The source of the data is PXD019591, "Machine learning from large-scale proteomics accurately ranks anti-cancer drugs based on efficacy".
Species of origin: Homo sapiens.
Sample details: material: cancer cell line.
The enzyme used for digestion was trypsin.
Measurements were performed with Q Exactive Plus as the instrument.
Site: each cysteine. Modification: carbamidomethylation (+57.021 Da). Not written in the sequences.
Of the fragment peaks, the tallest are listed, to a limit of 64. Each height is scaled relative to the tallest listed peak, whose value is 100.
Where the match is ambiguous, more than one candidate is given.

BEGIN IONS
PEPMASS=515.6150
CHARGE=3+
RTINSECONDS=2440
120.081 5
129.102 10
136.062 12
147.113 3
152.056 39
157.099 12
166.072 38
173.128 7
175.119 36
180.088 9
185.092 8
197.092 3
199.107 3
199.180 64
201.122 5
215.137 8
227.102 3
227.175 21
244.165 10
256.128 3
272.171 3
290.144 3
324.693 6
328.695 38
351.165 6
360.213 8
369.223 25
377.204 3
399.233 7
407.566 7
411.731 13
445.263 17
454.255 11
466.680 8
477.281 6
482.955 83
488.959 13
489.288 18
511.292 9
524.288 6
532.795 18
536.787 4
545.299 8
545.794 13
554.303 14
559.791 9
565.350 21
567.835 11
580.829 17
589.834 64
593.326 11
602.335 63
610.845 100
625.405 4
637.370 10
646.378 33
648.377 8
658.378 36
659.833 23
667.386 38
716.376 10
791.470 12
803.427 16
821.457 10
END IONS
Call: LLLERPS(+79.97)PIRDR - 99%
PTMs: phosphorylation on S7
Explained intensity: 41%
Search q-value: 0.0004
Source protein: RNA-binding protein 15 (RBM15, Q96T37)
Species: Homo sapiens
Neutral mass: 1543.823 Da
Residues the ladder does not order: L3-R5, P6-S7, P8-R10
Marked peaks:
ion	m/z
y1	175.12
y2	290.14
y5^2+	328.70
y10^2+	659.83
y11^2+	716.38
b2	227.18
b5	625.41
y7-H3PO4^2+	411.73
y9-H3PO4^2+	554.30
y10-H3PO4^2+	610.85
y11-H3PO4^2+	667.39
b7-H3PO4	791.47
a2	199.18
prec-H3PO4^3+	482.96
internal LER	399.23